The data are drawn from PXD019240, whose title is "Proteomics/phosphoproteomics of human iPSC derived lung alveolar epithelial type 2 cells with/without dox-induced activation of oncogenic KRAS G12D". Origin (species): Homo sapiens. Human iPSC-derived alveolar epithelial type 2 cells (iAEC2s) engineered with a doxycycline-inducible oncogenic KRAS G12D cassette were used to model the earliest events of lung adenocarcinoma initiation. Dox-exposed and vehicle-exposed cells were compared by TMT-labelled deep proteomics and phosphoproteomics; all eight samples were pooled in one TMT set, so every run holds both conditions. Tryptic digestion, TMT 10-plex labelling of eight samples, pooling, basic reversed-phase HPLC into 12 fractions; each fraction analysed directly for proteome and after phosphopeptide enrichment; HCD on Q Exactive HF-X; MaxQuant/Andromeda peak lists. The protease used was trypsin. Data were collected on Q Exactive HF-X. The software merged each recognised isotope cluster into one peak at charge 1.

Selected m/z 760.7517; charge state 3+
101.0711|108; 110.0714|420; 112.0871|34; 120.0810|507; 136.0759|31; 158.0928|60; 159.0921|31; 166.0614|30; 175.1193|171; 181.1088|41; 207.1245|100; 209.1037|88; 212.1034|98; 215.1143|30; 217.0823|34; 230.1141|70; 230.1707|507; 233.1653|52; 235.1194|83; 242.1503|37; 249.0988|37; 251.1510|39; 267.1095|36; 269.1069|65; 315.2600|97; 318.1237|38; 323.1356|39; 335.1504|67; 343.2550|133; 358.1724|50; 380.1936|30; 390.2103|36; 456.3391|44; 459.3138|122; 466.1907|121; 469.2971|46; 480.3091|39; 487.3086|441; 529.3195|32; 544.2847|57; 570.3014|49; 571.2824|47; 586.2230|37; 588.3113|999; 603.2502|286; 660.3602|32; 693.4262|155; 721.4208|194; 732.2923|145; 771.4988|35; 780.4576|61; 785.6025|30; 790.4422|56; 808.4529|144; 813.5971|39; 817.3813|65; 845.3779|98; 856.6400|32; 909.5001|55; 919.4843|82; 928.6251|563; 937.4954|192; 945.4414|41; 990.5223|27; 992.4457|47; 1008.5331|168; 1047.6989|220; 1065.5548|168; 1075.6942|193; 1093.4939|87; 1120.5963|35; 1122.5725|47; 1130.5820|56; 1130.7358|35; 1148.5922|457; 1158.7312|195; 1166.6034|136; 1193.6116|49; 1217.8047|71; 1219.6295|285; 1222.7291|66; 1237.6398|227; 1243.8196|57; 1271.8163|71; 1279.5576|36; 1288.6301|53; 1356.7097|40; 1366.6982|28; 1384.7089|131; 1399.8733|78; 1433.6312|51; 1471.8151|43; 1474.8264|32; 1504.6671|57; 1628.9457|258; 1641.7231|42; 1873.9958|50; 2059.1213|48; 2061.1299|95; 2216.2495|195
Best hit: [TMT6plex]-IIK[TMT6plex]DFM[Oxidation]IQGGDPTGTGR - 0.99
Molecular formula: C94[13C]8H168N24[15N]2O30S; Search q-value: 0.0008; From protein: Peptidyl-prolyl cis-trans isomerase-like 1 (PPIL1, Q9Y3C6); Residues: 56-72; Precursor neutral mass: 2279.233 Da
Fragment assignments: 101.0711 imm. Q, 112.0871 imm. R-NH3, 120.0810 imm. F, 158.0928 y1-NH3+, 175.1193 y1+, 215.1143 y2-NH3+, 230.1707 whole tag, 315.2600 a1+, 343.2550 b1+, 390.2103 y4+, 456.3391 b2+, 570.3014 y6-H2O+, 571.2824 y6-NH3+, 588.3113 y6+, 780.4576 b10-H2O++, 785.6025 a3+, 813.5971 b3+, 817.3813 y9+, 928.6251 b4+, 945.4414 y10+, 1047.6989 a5+, 1075.6942 b5+, 1158.7312 b6-CH4SO+, 1222.7291 b6+, 1271.8163 b7-CH4SO+, 1288.6301 y13-CH4SO+, 1399.8733 b8-CH4SO+, 1628.9457 b11-CH4SO+, 1873.9958 y16-CH4SO+